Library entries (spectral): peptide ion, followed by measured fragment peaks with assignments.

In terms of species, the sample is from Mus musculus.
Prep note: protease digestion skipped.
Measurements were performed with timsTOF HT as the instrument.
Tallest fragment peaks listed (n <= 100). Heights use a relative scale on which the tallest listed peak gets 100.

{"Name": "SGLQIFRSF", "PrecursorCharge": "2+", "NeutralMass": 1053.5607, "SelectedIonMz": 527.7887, "ms2": [[198.130, 3], [199.437, 2], [225.120, 3], [230.152, 3, "a3"], [253.128, 3], [258.140, 7], [258.146, 4, "b3"], [260.621, 3], [262.148, 2], [272.131, 2], [280.761, 2], [283.122, 1], [287.150, 4], [299.171, 2, "internal GLQ"], [304.177, 4, "internal FR"], [305.080, 2], [310.109, 2], [311.091, 4], [326.195, 2], [334.187, 2], [356.242, 2], [359.211, 2], [361.134, 2], [366.086, 2], [378.133, 2], [384.259, 2], [385.085, 3], [386.204, 10, "b4"], [388.253, 2], [389.244, 2], [389.266, 2], [390.216, 7, "y6-H2O++"], [390.225, 3], [391.209, 3, "y3-H2O"], [399.222, 2, "y6++"], [399.255, 1], [409.220, 11, "y3"], [409.230, 3], [417.260, 3, "internal IFR"], [419.216, 1], [421.708, 2], [427.104, 2], [431.207, 2], [431.557, 2], [438.734, 3], [447.295, 2], [452.867, 2], [456.268, 2], [470.069, 3], [471.047, 1], [471.294, 3], [473.135, 2], [481.281, 2, "b5-H2O"], [483.258, 2], [489.266, 1], [490.265, 2], [496.263, 3], [497.078, 1], [500.293, 2], [506.310, 3], [519.220, 3], [520.294, 2], [522.302, 4], [540.280, 3], [556.291, 92, "y4"], [564.133, 1], [567.272, 2], [567.284, 2], [601.091, 2], [610.279, 2], [624.026, 2], [625.349, 3], [634.357, 3], [641.455, 2], [650.371, 2], [651.356, 1, "y5-H2O"], [654.361, 2], [669.375, 100, "y5"], [679.369, 1], [680.317, 3], [689.382, 2], [707.284, 2], [717.382, 1], [745.454, 1], [751.419, 2], [758.478, 2], [779.412, 2, "y6-H2O"], [780.409, 32, "y6-NH3"], [797.431, 77, "y6"], [802.440, 2], [802.448, 3, "b7"], [807.408, 2], [814.323, 2], [873.349, 2], [877.492, 2], [910.514, 1, "y7"], [910.523, 3], [919.442, 2], [967.533, 4, "y8"], [978.517, 2]]}
Confidence in the match: firm